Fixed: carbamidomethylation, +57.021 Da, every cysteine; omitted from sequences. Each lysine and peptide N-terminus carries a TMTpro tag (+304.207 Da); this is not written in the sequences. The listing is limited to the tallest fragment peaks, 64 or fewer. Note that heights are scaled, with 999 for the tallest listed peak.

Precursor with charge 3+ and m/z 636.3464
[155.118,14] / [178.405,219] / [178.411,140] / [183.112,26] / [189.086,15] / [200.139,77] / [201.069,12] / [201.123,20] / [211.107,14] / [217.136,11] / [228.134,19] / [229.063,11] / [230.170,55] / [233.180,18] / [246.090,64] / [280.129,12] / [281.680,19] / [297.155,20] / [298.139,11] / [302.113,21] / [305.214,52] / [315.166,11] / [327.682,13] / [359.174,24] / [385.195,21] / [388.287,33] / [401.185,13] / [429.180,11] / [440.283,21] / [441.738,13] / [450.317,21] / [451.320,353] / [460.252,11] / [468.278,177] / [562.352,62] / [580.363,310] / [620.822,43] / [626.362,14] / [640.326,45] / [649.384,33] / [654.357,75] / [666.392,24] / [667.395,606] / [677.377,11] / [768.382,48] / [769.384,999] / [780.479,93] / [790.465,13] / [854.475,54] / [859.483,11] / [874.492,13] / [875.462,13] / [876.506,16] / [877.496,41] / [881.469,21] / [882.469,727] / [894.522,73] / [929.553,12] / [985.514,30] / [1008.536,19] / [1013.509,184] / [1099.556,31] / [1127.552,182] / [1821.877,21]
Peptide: YWDLMNLSEK
ID confidence: 0.99
Molecular formula: C75[13C]14H137N15[15N]4O24S; Calculated monoisotopic mass: 1906.0156 Da; Precursor mass error: +0.9 ppm; Share of listed intensity explained: 82%; Bonds covered: 9 of 9; Source protein: GTP-binding protein 4 (GTPBP4, Q9BZE4); Precursor neutral mass: 1906.017 Da
Peak annotations:
[155.118,14] <unassigned> / [178.405,219] <unassigned> / [178.411,140] <unassigned> / [183.112,26] <int LS-H2O> / [189.086,15] <unassigned> / [200.139,77] <int NL-CO> / [201.069,12] <unassigned> / [201.123,20] <int LS> / [211.107,14] <unassigned> / [217.136,11] <unassigned> / [228.134,19] <int NL> / [229.063,11] <unassigned> / [230.170,55] <unassigned> / [233.180,18] <unassigned> / [246.090,64] <int MN> / [280.129,12] <unassigned> / [281.680,19] <y2-H2O++> / [297.155,20] <int NLS-H2O> / [298.139,11] <unassigned> / [302.113,21] <int WD> / [305.214,52] <intact tag> / [315.166,11] <int NLS> / [327.682,13] <unassigned> / [359.174,24] <int LMN> / [385.195,21] <unassigned> / [388.287,33] <unassigned> / [401.185,13] <unassigned> / [429.180,11] <unassigned> / [440.283,21] <a1+> / [441.738,13] <unassigned> / [450.317,21] <unassigned> / [451.320,353] <y1+> / [460.252,11] <unassigned> / [468.278,177] <b1+> / [562.352,62] <y2-H2O+> / [580.363,310] <y2+> / [620.822,43] <unassigned> / [626.362,14] <a2+> / [640.326,45] <unassigned> / [649.384,33] <y3-H2O+> / [654.357,75] <b2+> / [666.392,24] <unassigned> / [667.395,606] <y3+> / [677.377,11] <unassigned> / [768.382,48] <unassigned> / [769.384,999] <b3+> / [780.479,93] <y4+> / [790.465,13] <unassigned> / [854.475,54] <a4+> / [859.483,11] <unassigned> / [874.492,13] <unassigned> / [875.462,13] <unassigned> / [876.506,16] <y5-H2O+> / [877.496,41] <y5-NH3+> / [881.469,21] <unassigned> / [882.469,727] <b4+> / [894.522,73] <y5+> / [929.553,12] <unassigned> / [985.514,30] <a5+> / [1008.536,19] <y6-NH3+> / [1013.509,184] <b5+> / [1099.556,31] <a6+> / [1127.552,182] <b6+> / [1821.877,21] <unassigned>

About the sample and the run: This sample is of Homo sapiens origin. The digest was prepared with trypsin. The fragmentation method was HCD, and the measurements were made on Orbitrap Fusion Lumos.